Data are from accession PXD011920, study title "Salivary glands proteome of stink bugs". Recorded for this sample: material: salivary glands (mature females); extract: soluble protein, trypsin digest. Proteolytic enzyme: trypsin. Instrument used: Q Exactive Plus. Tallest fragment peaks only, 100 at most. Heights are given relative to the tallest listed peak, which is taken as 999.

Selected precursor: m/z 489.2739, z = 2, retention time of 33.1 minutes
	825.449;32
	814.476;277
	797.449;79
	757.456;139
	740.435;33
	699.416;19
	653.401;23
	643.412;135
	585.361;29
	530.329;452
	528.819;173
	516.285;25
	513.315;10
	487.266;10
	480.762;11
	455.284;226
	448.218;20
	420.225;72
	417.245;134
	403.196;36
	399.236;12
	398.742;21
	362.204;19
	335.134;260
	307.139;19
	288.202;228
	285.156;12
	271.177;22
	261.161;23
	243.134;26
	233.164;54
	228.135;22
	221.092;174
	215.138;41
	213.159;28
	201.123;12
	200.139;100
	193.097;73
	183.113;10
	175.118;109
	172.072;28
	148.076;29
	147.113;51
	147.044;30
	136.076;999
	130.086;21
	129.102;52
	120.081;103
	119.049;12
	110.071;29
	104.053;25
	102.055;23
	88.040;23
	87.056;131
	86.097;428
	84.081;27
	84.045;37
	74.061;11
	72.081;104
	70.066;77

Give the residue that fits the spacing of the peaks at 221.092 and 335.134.
Between the peaks lies a gap of 114.042, matching asparagine (N), for which the residue mass is 114.043.

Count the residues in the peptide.
Number of residues: 8.

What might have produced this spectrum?
1. YGNILEIR: high

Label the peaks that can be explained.
Imm-E-H2O = 84.05, Imm-L/I = 86.10, Imm-N = 87.06, Imm-E = 102.06, Imm-Y = 136.08, int. GN = 172.07, y1 = 175.12, a2 = 193.10, int. NI-CO = 200.14, int. LE-CO = 215.14, b2 = 221.09, int. NI = 228.14, int. LE = 243.13, y2-NH3 = 271.18, int. GNI = 285.16, y2 = 288.20, a3 = 307.14, b3 = 335.13, y3-H2O = 399.24, y3 = 417.25, a4 = 420.23, b4 = 448.22, prec-NH3(2+) = 480.76, y4 = 530.33, y5 = 643.41, y6-NH3 = 740.44, y6 = 757.46, y7-NH3 = 797.45, y7 = 814.48

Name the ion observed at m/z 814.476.
What appears at m/z 814.476 is y7, namely the last 7 residues (GNILEIR), charge 1+.